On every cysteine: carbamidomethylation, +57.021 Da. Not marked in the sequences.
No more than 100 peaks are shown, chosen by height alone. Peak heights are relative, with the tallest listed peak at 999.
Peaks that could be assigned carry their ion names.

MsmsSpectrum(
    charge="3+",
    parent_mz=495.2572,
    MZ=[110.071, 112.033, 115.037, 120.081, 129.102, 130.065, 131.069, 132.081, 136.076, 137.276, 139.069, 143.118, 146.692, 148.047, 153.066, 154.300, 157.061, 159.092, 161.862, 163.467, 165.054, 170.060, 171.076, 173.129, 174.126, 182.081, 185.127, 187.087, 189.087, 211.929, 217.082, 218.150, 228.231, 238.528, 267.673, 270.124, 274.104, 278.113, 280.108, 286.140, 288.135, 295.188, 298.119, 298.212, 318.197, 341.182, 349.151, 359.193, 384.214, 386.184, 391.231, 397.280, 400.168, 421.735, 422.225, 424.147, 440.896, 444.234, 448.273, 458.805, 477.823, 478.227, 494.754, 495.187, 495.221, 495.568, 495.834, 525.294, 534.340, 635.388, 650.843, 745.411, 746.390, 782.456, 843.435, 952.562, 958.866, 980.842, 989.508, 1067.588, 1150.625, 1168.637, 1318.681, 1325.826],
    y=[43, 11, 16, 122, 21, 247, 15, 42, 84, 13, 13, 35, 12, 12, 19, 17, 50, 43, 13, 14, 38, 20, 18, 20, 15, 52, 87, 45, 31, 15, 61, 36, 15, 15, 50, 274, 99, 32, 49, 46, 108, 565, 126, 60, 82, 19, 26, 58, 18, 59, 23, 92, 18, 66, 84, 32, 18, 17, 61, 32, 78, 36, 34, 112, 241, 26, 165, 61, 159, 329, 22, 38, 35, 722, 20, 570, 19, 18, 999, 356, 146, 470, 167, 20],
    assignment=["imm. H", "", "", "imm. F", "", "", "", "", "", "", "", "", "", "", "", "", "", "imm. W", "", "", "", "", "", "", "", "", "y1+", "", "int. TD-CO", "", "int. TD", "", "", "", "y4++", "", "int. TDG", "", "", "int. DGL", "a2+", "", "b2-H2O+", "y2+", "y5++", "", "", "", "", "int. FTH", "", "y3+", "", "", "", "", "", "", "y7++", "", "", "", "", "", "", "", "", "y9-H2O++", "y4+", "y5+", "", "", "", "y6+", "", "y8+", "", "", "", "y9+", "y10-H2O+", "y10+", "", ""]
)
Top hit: EWTDGLFTHVLR(+10) (99%)
Molecular formula: C62[13C]6H100N14[15N]4O19; Monoisotopic mass: 1482.7495 Da; Error: +0.2 ppm; Matched intensity: 48%; Bonds covered: 10 of 11; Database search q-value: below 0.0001; Observed mass: 1482.750 Da

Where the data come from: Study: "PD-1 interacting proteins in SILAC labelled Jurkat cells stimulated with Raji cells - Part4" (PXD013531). Species sampled: Homo sapiens. Enzyme used for proteolysis: trypsin. Mass spectrometer: Orbitrap Fusion Lumos. Note that fragments of known charge are reported as if singly charged.